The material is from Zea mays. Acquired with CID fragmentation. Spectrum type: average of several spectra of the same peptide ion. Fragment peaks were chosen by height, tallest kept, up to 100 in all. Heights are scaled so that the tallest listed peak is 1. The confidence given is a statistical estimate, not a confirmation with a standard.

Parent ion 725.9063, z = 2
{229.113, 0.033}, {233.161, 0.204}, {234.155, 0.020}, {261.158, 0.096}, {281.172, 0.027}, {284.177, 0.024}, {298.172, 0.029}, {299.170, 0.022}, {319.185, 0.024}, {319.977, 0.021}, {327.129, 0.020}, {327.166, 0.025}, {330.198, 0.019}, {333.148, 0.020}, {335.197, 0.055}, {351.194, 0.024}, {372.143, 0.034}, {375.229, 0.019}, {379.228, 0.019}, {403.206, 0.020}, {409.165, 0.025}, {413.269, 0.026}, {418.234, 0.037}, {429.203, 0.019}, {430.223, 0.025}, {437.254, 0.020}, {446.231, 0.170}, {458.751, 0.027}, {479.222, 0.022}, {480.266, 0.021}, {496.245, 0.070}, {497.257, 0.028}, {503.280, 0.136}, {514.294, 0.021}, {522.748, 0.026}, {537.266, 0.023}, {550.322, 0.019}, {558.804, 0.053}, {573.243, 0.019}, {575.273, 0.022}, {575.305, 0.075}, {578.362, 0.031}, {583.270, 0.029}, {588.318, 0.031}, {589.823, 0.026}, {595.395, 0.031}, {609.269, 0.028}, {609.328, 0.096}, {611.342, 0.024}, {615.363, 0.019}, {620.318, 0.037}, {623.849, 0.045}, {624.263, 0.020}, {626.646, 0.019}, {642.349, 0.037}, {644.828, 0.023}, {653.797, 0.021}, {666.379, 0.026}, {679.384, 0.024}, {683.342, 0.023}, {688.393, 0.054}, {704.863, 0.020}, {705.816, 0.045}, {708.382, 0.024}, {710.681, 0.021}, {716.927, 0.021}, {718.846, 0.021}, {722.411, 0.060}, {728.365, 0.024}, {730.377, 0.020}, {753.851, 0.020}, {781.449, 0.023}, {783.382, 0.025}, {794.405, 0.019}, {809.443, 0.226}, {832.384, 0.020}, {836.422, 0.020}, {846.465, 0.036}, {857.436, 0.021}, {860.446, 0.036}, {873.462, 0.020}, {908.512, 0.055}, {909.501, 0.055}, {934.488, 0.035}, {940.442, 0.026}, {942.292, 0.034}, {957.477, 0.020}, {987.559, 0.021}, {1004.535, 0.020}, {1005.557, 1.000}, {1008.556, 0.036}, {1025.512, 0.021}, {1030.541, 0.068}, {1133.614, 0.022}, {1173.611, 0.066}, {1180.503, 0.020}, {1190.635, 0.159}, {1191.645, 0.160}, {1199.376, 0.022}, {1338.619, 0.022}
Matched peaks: 496.245 [y4], 609.328 [y5], 722.411 [y6], 809.443 [y7], 908.512 [y8], 1005.557 [y9], 503.280 [y9 2+], 1133.614 [y10], 1190.635 [y11], 261.158 [b2], 446.231 [b4], 642.349 [b6], 479.222 [y4-NH3], 987.559 [y9-H2O], 558.804 [y10-NH3 2+], 1173.611 [y11-NH3], 429.203 [b4-NH3], 233.161 [a2], 418.234 [a4], 299.170 [internal-IGQ], 413.269 [internal-VSII], 497.257 [y4 isotope], 909.501 [y8 isotope], 1191.645 [y11 isotope]
Potential peptides:
#1 FIGQPVSIIFSSR | 99%
Explained intensity: 58%
Bond coverage: 8 of 12
Stretches of unproven order: F1-I2, F10-R13